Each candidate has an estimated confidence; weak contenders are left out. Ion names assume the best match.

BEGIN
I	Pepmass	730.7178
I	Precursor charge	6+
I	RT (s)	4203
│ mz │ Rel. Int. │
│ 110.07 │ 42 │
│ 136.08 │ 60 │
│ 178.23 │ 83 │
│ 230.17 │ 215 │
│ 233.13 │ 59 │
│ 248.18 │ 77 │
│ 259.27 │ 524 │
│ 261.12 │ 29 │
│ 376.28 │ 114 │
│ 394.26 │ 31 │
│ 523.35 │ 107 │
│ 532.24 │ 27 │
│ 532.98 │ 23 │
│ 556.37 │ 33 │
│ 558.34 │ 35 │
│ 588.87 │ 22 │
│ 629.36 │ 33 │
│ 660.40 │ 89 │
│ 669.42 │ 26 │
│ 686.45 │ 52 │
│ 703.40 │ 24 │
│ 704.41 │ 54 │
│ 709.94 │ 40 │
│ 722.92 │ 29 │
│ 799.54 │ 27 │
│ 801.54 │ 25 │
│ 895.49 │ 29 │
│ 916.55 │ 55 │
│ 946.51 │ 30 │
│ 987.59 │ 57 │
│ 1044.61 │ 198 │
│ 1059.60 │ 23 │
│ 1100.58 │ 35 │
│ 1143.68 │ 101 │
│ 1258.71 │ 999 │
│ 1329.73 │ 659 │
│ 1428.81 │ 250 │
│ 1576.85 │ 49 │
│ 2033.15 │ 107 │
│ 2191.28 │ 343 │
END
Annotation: 376.28 = y1 | 523.35 = y2 | 660.40 = y3 | 394.26 = b3 2+ | 916.55 = b4 | 987.59 = b5 | 1044.61 = b6 | 1143.68 = b7 | 1258.71 = b8 | 1329.73 = b9 | 1428.81 = b10 | 233.13 = int PY-CO | 261.12 = int PY | 895.49 = int PYYNK[TMT6plex] | 110.07 = Imm-H | 136.08 = Imm-Y | 230.17 = whole tag
First choice: [TMT6plex]-K[TMT6plex]AEEAGVDAVM[Oxidation]LVTPYYNK[TMT6plex]PSQEGM[Oxidation]YQHFK[TMT6plex], probability 90%
Mods: a TMT 6/10/11-plex tag on the N-terminus, a TMT 6/10/11-plex tag on K1, oxidation on M11, a TMT 6/10/11-plex tag on K19, oxidation on M25 and a TMT 6/10/11-plex tag on K30 | Share of listed intensity explained: 64% | Bonds covered: 11 of 29 | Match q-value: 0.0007 | Protein match: 4-hydroxy-tetrahydrodipicolinate synthase (dapA, Q04796) | Position in protein: 92-121 | Residues the ladder does not order: K1-E3, M11-Q27

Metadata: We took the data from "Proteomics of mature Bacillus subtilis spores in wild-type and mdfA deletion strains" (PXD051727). The biological source of the sample is Bacillus subtilis PY79. Conditions of this sample: strain: PY79; material: mature spores; extract: high pH reversed-phase peptide fraction; fraction: 5. Digest: trypsin. Acquisition instrument: Orbitrap Fusion.